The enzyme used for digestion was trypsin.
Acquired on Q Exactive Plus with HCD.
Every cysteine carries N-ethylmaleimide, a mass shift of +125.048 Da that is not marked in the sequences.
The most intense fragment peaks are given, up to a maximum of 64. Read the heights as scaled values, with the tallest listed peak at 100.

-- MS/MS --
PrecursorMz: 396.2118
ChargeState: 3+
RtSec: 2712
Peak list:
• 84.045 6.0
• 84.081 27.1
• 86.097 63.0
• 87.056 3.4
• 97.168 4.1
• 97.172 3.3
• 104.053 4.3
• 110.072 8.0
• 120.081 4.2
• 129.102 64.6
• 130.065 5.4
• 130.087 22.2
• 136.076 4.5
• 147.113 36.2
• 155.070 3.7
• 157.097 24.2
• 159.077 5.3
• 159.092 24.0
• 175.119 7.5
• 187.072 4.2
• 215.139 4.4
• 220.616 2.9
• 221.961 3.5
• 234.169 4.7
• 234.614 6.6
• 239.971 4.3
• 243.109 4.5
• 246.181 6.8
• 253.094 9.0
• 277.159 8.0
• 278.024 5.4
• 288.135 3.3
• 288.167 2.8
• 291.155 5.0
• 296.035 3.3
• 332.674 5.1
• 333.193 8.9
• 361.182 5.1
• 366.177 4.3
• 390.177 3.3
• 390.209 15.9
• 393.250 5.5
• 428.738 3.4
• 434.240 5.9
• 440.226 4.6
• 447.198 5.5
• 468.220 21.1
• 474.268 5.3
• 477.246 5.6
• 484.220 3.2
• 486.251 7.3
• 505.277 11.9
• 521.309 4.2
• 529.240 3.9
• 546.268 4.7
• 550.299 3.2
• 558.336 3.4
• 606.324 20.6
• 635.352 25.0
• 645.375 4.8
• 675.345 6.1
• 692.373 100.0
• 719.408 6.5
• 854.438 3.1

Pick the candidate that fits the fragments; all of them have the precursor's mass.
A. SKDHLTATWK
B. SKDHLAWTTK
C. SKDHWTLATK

Option A, SKDHLTATWK.

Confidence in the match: almost certain
Fragment annotation: immonium K-NH3 at 84.081; immonium L/I at 86.097; immonium H at 110.072; y1-H2O at 129.102; y1-NH3 at 130.087; y1 at 147.113; immonium W at 159.092; internal LT at 215.139; b4++ at 234.614; internal DH at 253.094; internal TW at 288.135; b5++ at 291.155; b6-H2O++ at 332.674; y2 at 333.193; internal DHL at 366.177; parent-H2O+++ at 390.209; y7++ at 428.738; y3 at 434.240; a4 at 440.226; b4 at 468.220; y8-H2O++ at 477.246; y8++ at 486.251; y4 at 505.277; y9++ at 550.299; y5 at 606.324; y6 at 719.408; b8 at 854.438
Looks chimeric with: VGNQFVK (2+), giving b2 at 157.097; y2 at 246.181; y3 at 393.250; y4 at 521.309; b5 at 546.268; y5 at 635.352; y6 at 692.373